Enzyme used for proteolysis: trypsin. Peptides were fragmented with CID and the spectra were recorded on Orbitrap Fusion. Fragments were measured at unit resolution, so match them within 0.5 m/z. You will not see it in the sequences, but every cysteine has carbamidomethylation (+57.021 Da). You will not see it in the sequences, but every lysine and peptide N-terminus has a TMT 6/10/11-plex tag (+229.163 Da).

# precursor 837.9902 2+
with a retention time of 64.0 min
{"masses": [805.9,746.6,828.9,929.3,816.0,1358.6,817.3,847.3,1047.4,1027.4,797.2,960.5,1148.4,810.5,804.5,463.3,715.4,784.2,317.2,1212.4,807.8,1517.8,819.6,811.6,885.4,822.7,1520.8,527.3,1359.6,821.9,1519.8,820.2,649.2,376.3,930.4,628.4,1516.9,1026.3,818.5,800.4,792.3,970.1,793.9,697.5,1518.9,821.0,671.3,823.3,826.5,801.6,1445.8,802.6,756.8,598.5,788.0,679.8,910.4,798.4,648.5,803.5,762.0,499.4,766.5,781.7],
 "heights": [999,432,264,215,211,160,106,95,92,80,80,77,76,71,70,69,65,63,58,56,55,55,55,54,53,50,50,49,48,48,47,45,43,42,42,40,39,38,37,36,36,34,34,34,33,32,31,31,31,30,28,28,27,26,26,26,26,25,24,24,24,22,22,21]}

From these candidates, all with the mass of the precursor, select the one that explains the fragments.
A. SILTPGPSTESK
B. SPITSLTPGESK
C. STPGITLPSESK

Option B. Matched b and y ions: 7 for A, 18 for B and 6 for C.

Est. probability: 99%
Peaks accounted for: y5 = 746.6, prec-H2O++ = 828.9, b7 = 929.3, y11 = 1358.6, y6 = 847.3, y8 = 1047.4, y7 = 960.5, b6-H2O = 810.5, y2 = 463.3, b5 = 715.4, b1 = 317.2, b3 = 527.3, y11 13C = 1359.6, y4 = 649.2, y1 = 376.3, b7 13C = 930.4, b4 = 628.4, b8 = 1026.3, a6 = 800.4, y11++ = 679.8, a3 = 499.4